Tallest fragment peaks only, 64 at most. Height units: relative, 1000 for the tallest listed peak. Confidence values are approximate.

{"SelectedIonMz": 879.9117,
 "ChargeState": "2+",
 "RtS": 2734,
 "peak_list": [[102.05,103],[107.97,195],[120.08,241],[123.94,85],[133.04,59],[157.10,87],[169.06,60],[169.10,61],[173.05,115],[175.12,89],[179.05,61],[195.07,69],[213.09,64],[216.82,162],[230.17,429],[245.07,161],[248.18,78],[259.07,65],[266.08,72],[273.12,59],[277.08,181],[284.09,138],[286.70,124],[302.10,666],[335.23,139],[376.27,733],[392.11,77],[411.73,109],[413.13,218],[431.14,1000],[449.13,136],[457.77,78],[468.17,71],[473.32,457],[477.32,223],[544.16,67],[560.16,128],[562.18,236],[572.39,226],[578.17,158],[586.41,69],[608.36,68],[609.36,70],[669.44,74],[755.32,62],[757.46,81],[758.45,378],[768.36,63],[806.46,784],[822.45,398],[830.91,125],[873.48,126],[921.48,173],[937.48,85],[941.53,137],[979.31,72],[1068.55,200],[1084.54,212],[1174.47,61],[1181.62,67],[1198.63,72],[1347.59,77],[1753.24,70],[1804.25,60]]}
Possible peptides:
- [Acetyl]-SGDEM[Oxidation]IFDPTMTK[TMT6plex] (confident, 98%)
Theoretical neutral mass: 1757.8055 Da
Mass error: +1.9 ppm
Explained intensity: 56%
Backbone bonds with an ion: 9 of 12
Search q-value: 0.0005
From protein: Eukaryotic translation initiation factor 2 subunit 2 (eif2s2, Q6NY78)
Residues: 2-14
Neutral mass: 1757.809 Da
Labelled peaks:
376.27	y1
477.32	y2
608.36	y3
806.46	y5
921.48	y6
1068.55	y7
1181.62	y8
302.10	b3
431.14	b4
578.17	b5
169.06	b2-18
284.09	b3-18
413.13	b4-18
560.16	b5-18
102.05	a1
173.05	GD internal
213.09	DP internal
245.07	DE internal
259.07	EM[Oxidation]-18 internal
277.08	EM[Oxidation] internal
392.11	DEM[Oxidation] internal
449.13	GDEM[Oxidation] internal
120.08	F immonium
230.17	cleaved tag

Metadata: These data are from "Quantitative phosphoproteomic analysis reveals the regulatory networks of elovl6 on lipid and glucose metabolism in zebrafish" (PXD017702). The specimen is from Danio rerio. Conditions of this sample: material: liver; extract: IMAC phosphopeptide enrichment; tmt mix: wild type and elovl6 knockout livers. Protease for the digest: trypsin. Measured on Q Exactive Plus (HCD).